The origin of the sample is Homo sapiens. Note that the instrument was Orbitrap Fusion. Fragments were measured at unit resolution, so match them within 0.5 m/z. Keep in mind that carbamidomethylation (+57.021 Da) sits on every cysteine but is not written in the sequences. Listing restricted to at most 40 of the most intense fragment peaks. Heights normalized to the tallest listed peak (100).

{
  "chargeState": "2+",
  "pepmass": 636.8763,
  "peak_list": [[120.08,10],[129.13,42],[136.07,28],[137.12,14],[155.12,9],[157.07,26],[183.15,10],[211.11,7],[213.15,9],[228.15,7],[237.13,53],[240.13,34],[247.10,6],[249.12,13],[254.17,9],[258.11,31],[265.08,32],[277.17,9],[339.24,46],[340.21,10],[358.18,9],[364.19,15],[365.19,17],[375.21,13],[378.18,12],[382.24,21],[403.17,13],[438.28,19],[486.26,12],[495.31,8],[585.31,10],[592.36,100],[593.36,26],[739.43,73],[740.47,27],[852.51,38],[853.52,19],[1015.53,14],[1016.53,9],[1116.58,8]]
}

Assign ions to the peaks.
592.36 is y5, 739.43 is y6, 237.13 is y2-NH3, 129.13 is a2, 852.51 is y7, 240.13 is b3-H2O, 258.11 is b3, 136.07 is Imm-Y, 740.47 is y6 M+1, 157.07 is b2, 593.36 is y5 M+1, 382.24 is y3, 853.52 is y7 M+1, 365.19 is y3-NH3, 364.19 is y3-H2O, 1015.53 is y8, 403.17 is b4-H2O, 120.08 is Imm-F, 1016.53 is y8 M+1, 254.17 is y2, 155.12 is y1, 495.31 is y4, 1116.58 is y9

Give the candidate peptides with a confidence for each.
  GVTYLFPIQVK[Label:13C(6)15N(2)] (prob. 99%)

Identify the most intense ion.
m/z 592.36 is assigned as y5, that is, the last 5 residues (PIQVK), charge 1+.

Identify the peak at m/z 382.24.
m/z 382.24, ion y3, the last 3 residues (QVK), charge 1+.